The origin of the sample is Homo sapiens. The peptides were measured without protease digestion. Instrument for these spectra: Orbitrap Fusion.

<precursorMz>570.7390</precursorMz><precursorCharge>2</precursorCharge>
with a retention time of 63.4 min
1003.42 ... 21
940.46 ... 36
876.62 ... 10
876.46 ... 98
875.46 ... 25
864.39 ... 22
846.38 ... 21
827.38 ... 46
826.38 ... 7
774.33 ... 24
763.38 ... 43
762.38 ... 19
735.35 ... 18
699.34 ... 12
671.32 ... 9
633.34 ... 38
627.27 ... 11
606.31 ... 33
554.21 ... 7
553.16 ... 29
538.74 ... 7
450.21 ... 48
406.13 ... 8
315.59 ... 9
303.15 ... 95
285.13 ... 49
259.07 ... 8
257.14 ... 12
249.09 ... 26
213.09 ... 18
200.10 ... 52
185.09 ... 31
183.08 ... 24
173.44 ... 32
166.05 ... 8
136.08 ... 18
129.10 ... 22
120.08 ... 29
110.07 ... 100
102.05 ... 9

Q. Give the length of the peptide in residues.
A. It has 9 residues.

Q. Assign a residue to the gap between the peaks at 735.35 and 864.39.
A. They sit 129.04 apart, and that matches glutamate (E) (residue mass 129.04).

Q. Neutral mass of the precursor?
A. A neutral mass of 1139.463 Da follows from (m/z − 1.00728) × 2.

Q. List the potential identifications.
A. M[Oxidation]EEEGVFHF [firm, 99%]

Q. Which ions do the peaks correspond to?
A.
y2 +HF: 303.15
y3 +F: 450.21
y5 +GV: 606.31
y6 +E: 735.35
y7 +E: 864.39
b3 +M[Oxidation]EE: 406.13
y2-18: 285.13
y7-18: 846.38
b2-64: 213.09
b2-18: 259.07
b6-64: 627.27
b7-64: 774.33
a2: 249.09
parent-64(2+): 538.74
immonium E: 102.05
immonium H: 110.07
immonium F: 120.08

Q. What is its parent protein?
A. Aminopeptidase RNPEPL1 (RNPEPL1, Q9HAU8), residues 240 to 248.

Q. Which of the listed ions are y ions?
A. y2, y3, y5, y6 and y7.

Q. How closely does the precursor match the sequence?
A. A theoretical m/z of 570.7370 puts the error at +3.6 ppm.

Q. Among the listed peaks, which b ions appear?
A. b3.